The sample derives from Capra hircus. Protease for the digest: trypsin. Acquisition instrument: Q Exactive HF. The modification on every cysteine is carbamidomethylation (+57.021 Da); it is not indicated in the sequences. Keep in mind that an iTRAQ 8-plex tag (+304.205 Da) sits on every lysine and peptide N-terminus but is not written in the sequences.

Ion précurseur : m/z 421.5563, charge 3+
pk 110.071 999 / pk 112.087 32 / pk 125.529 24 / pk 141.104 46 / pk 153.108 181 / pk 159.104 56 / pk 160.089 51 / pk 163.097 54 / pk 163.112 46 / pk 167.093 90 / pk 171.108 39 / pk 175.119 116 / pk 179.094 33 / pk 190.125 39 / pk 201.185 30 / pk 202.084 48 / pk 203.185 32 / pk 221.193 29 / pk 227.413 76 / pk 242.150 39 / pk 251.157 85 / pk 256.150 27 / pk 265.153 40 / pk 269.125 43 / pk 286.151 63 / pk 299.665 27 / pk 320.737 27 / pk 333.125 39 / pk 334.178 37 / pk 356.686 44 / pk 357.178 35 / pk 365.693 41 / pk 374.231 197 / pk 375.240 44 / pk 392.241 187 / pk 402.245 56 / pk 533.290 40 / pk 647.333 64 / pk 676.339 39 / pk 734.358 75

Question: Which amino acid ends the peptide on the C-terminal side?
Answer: Arginine, R.

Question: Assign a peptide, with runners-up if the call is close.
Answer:
  SHSNMVQR 0.99

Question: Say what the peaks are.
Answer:
110.071,imm(H)
112.087,imm(R-NH3)
175.119,y1
202.084,int. SN
256.150,b2-H2O(2+)
265.153,b2(2+)
286.151,y2-NH3
299.665,b3-H2O(2+)
333.125,int. SNM
356.686,b4-H2O(2+)
357.178,b4-NH3(2+)
365.693,b4(2+)
392.241,b1
402.245,y3
533.290,y4
647.333,y5
734.358,y6

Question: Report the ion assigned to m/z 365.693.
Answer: m/z 365.693 is assigned as b4(2+), that is, the first 4 residues (SHSN), charge 2+.

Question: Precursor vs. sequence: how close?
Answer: The calculated value is m/z 421.5574, and the resulting error is -2.6 ppm.

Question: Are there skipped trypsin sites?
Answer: None present.

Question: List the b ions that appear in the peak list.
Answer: b1, b2 and b4.